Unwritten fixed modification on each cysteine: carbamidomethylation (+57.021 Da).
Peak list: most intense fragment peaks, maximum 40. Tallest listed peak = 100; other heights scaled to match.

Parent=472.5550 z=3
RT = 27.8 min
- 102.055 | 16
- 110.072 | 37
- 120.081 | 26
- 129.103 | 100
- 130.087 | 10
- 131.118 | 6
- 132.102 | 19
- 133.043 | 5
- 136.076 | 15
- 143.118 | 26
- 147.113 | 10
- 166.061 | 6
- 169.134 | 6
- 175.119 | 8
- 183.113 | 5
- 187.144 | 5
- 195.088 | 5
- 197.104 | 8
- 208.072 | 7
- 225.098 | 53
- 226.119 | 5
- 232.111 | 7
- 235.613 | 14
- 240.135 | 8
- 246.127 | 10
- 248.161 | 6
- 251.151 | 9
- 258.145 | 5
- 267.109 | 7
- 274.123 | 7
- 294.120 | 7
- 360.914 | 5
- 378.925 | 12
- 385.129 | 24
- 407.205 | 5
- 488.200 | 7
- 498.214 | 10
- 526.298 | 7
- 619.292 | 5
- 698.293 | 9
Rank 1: SHCIAEVKEDDL
P(correct): 99%
Modifications: only the fixed ones | Formula: C58H94N16O23S | Monoisotopic mass: 1414.6398 Da | Precursor mass error: +2.3 ppm | Explained intensity: 36% | Bond coverage: 6 of 11 | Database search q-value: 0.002 | Protein match: Albumin (ALB, P35747) | Measured neutral mass: 1414.643 Da | Peptide ends: one end was not made by the enzyme | Residues whose order the peaks leave open: S1-H2, A5-E6, K8-D11
Peak labels:
* 225.098 = b2
* 110.072 = immonium H
* 385.129 = b3
* 132.102 = y1
* 102.055 = immonium E
* 498.214 = b4
* 698.293 = b6
* 197.104 = a2
* 488.200 = int. KEDD
* 133.043 = immonium C(cam)
* 619.292 = y5

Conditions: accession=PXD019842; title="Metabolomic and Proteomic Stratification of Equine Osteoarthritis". The specimen is from Equus caballus. Conditions of this sample: material: synovial fluid; extract: native (no depletion). The sample was digested using trypsin. The spectra were recorded on Q Exactive.